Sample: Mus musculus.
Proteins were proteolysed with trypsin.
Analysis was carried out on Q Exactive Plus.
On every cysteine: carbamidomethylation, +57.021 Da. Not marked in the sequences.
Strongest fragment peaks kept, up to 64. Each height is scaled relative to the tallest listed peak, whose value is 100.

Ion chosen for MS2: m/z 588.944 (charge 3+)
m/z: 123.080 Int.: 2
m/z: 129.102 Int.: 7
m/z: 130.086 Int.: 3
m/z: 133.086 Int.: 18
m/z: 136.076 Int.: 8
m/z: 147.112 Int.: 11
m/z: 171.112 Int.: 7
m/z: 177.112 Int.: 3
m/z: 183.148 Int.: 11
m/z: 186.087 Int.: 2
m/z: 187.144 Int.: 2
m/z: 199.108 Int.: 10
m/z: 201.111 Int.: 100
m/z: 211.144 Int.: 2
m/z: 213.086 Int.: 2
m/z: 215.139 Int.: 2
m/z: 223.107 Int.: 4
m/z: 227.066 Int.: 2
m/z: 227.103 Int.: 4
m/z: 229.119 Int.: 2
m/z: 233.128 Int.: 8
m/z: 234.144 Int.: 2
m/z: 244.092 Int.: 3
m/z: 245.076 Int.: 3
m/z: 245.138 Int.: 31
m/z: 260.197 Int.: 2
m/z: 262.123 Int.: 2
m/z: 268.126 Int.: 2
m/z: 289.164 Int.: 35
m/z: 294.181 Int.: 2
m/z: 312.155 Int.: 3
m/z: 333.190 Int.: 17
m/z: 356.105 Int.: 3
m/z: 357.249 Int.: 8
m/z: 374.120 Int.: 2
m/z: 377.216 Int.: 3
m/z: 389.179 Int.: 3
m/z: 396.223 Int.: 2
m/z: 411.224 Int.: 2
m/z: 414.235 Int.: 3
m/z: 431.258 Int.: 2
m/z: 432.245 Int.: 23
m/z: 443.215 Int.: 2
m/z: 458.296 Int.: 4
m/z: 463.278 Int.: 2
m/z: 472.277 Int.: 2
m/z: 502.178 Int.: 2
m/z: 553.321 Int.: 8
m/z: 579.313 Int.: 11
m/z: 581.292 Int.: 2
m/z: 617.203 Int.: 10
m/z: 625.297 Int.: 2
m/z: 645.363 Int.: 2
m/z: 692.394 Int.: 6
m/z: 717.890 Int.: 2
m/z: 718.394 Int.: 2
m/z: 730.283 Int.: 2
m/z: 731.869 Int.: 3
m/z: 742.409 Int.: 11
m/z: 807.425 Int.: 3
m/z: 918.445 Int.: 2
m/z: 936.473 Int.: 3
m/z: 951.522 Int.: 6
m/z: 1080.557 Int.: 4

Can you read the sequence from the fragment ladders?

The neutral mass is 1763.810 Da for the 3+ precursor at m/z 588.944.

y ions: C-terminus first, starting mass water plus a proton (19.018):
y1 147.112: +128.094 = K
y2 234.144: +87.032 = S
y4 432.245: +198.101 = possibly P + T
y5 579.313: +147.068 = F
y6 692.394: +113.081 = L/I
y7 807.425: +115.031 = D
y8 936.473: +129.048 = E
The last y ion falls 828.34 short of MH+, which corresponds to an unread stretch

Here is the b series, read from the N-terminus and starting from a proton (1.007):
b2 244.092: +243.085 = possibly D + Q, or E + N, or G + W
b4 502.178: +258.086 = a gap consistent with E + E
b5 617.203: +115.025 = D
b6 730.283: +113.080 = L/I

Joining the ladders at b 730.283 and y 936.473: 99.07 = V

What the steps support is [243.085][258.086]DLVEDLF[198.101]SK; they leave the rest open. I and L are not distinguished.

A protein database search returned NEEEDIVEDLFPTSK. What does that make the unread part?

243.085 Da is NE, whose residues add up to 243.086.
258.086 Da is EE, whose residues add up to 258.085.
198.101 Da is PT, whose residues add up to 198.100.
Calculated mass 1763.810 Da; observed 1763.810 Da.

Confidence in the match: firm, 99%
Matched peaks:
129.10 → y1-H2O+
130.09 → y1-NH3+
147.11 → y1+
227.07 → b2-NH3+
234.14 → y2+
244.09 → b2+
356.11 → b3-NH3+
414.24 → y4-H2O+
432.25 → y4+
502.18 → b4+
579.31 → y5+
617.20 → b5+
692.39 → y6+
730.28 → b6+
807.43 → y7+
918.45 → y8-H2O+
936.47 → y8+